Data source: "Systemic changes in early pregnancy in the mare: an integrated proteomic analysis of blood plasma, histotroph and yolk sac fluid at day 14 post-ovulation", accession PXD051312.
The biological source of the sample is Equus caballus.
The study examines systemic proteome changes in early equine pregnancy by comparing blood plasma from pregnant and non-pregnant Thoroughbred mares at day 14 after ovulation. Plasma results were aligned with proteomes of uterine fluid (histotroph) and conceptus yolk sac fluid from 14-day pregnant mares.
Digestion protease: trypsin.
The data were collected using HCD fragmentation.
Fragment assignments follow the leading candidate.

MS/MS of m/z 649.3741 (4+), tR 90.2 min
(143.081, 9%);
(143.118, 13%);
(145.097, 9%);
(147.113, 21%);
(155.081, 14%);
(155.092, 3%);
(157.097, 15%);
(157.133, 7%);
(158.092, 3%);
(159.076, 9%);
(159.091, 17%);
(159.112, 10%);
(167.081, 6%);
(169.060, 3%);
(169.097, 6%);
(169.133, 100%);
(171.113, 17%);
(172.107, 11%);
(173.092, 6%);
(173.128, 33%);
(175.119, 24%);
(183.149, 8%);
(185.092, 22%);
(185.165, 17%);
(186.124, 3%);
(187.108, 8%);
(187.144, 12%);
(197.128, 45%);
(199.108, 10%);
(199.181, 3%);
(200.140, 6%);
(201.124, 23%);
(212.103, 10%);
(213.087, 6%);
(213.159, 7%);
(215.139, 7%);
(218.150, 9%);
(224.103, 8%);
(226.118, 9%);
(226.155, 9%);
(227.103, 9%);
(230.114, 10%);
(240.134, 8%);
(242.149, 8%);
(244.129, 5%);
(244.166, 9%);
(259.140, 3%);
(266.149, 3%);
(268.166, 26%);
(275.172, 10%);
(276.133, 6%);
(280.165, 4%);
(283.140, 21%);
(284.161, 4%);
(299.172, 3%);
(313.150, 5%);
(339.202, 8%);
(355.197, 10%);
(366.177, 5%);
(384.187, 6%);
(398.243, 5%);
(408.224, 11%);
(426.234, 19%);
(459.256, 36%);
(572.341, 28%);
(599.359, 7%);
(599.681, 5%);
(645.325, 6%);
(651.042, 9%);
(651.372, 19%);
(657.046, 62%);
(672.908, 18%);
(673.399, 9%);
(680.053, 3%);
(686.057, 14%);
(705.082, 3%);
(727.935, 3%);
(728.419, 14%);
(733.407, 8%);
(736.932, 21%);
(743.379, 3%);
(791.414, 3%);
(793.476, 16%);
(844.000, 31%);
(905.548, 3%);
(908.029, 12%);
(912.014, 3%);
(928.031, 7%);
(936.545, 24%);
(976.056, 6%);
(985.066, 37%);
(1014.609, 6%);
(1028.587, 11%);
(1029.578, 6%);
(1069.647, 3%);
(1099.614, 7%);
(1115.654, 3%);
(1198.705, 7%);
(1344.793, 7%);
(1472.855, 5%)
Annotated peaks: 147.11 y1+, 218.15 y2+, 275.17 y3+, 459.26 y5+, 572.34 y6+, 1069.65 y10+, 1344.79 y12+, 672.91 y12++, 1472.86 y13+, 736.93 y13++, 793.48 y14++, 844.00 y15++, 908.03 y16++, 936.55 y17++, 985.07 y18++, 657.05 y18+++, 1028.59 y19++, 686.06 y19+++, 1099.61 y21++, 201.12 b2+, 200.14 y2-H2O+, 173.09 y4-NH3++, 727.94 y13-H2O++, 728.42 y13-NH3++, 928.03 y17-NH3++, 976.06 y18-H2O++, 280.17 b3-H2O+, 173.13 a2+, 212.10 int AAS-H2O, 230.11 int AAS, 242.15 int VAA, 266.15 int SPV-H2O, 268.17 int PVA, 283.14 int PGQ, 284.16 int SPV, 313.15 int ASPG, 339.20 int PVAA, 355.20 int SPVA, 384.19 int PGQT, 426.23 int PVAAS
Candidates:
1. LSPVAASPGQTLQFKLRLDLPSGAK (0.99)
PTMs: none
Chemical formula: C117H196N32O34
Monoisotopic mass: 2593.4592 Da
Precursor error: +3.1 ppm
Explained intensity: 49%
Bond coverage: 16 of 24
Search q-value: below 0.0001